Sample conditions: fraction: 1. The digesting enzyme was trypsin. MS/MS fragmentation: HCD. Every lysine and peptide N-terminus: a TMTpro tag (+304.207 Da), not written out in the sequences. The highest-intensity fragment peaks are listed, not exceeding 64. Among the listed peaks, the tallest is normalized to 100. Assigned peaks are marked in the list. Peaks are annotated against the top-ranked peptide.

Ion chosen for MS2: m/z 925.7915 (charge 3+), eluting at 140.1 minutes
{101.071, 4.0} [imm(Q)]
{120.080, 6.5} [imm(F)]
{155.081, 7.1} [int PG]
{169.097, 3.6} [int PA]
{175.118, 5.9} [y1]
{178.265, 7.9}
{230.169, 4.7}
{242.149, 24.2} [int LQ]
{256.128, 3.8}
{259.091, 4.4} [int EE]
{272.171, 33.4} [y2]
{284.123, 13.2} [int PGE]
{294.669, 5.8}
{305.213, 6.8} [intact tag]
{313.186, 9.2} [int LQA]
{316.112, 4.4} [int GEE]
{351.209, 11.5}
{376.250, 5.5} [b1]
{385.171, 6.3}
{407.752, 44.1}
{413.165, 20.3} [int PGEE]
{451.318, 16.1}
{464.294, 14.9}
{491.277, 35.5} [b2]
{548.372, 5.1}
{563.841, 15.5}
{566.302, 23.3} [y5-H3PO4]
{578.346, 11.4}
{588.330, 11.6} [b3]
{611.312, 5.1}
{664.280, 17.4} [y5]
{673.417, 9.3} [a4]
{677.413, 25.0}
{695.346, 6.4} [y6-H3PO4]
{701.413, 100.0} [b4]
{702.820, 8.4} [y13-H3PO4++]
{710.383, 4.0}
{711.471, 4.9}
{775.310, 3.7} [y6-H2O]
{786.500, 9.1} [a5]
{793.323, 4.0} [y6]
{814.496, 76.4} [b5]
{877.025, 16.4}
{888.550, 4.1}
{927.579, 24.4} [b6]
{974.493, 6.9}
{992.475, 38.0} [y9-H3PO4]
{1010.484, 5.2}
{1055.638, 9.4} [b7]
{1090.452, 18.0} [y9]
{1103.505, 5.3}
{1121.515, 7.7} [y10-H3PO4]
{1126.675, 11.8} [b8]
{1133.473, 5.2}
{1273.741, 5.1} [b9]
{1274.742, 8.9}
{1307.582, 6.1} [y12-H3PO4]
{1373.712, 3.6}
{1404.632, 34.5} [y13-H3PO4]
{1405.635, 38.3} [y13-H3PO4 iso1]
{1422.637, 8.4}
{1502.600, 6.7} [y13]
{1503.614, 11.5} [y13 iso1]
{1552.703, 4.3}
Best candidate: ADPLILQAFPGEEPAEEPQS[Phospho]PR
Confidence in the match: probable
Chemical formula: C114[13C]7H189N28[15N]2O42P; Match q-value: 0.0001; Observed mass: 2774.353 Da; Stretches of unproven order: P10-E13, P14-E16, P18-S20